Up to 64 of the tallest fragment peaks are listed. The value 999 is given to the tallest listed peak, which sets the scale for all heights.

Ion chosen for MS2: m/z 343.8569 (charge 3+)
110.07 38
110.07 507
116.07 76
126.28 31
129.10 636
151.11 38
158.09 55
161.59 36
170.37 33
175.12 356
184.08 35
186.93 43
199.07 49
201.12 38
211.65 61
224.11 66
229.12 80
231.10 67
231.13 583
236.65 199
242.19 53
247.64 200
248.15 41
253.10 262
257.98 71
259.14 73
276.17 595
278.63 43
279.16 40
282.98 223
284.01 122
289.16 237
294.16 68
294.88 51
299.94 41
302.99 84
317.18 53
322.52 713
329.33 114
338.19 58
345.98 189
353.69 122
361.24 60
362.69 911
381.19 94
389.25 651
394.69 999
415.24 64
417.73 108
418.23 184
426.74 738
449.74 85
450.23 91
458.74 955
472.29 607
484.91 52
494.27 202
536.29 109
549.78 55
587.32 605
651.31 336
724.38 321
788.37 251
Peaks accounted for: 175.12 -> y1 +R, 276.17 -> y2 +T, 389.25 -> y3 +L, 536.29 -> y4 +M[Oxidation], 651.31 -> y5 +D, 788.37 -> y6 +H, 394.69 -> y6++, 458.74 -> y7++ +K, 242.19 -> b2 +LK, 494.27 -> b4 +HD, 247.64 -> b4++, 158.09 -> y1-NH3, 259.14 -> y2-NH3, 472.29 -> y4-CH4SO, 587.32 -> y5-CH4SO, 724.38 -> y6-CH4SO, 362.69 -> y6-CH4SO++, 426.74 -> y7-CH4SO++, 449.74 -> y7-H2O++, 450.23 -> y7-NH3++, 361.24 -> b3-H2O, 322.52 -> precursor-CH4SO+++, 381.19 -> int KHD, 110.07 -> imm(H)
Best candidate: LKHDM[Oxidation]LTR (prob. 99%)
Modifications: oxidation on M5
Elemental formula: C43H76N14O13S
Theoretical neutral mass: 1028.5437 Da
Error: +5.0 ppm
Matched intensity: 69%
Cleavages seen: 7 of 7
Protein match: RAD50-interacting protein 1 (RINT1, Q6NUQ1)
Position in protein: 602-609
Observed mass: 1028.549 Da
Residues the ladder does not order: none

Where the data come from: Organism(s): Homo sapiens. The digestion used trypsin. Dissociation method: HCD.